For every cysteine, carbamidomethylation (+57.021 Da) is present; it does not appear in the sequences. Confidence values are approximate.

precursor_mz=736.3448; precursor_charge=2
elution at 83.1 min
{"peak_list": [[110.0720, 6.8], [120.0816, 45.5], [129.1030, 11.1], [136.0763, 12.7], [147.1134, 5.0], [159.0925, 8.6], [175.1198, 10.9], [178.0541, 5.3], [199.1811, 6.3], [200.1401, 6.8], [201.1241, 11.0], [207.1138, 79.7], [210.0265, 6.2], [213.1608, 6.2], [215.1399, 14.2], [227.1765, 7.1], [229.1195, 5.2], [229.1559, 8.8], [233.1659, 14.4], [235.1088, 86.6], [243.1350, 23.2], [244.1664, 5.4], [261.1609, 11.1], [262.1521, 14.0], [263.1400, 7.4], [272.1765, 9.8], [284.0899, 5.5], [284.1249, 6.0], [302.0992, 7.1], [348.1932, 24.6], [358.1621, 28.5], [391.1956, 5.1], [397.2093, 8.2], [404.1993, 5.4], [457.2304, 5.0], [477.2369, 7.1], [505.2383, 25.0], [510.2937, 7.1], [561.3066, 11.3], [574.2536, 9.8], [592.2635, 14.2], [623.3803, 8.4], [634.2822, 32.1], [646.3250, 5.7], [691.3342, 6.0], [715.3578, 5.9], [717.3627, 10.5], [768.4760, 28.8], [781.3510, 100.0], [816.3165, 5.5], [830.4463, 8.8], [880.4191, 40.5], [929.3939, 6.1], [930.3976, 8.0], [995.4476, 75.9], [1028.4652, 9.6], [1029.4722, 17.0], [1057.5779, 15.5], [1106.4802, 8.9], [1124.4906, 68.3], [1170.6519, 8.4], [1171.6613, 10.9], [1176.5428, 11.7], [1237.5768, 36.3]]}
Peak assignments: 120.0816 imm. F, 175.1198 y1, 207.1138 a2, 215.1399 int. LE-CO, 233.1659 int. FL-CO, 235.1088 b2, 243.1350 int. LE, 261.1609 int. FL, 262.1521 y2, 348.1932 b3, 358.1621 int. LED, 391.1956 y3, 457.2304 int. LEDV, 477.2369 b4, 505.2383 y4, 574.2536 b5-H2O, 592.2635 b5, 634.2822 y5, 691.3342 b6, 781.3510 y6, 880.4191 y7, 995.4476 y8, 1106.4802 y9-H2O, 1124.4906 y9, 1237.5768 y10
First choice: SFLEDVFENESR
P(correct): 0.99
Calculated monoisotopic mass: 1470.6627 Da
Order taken from the database: S1-F2

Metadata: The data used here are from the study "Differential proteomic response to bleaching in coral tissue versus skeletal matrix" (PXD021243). Sample details: organism: Montipora capitata; material: skeletal matrix; treatment: non-bleached. The peptides come from proteins digested with trypsin. The spectra come from Q Exactive, and fragmentation was by HCD.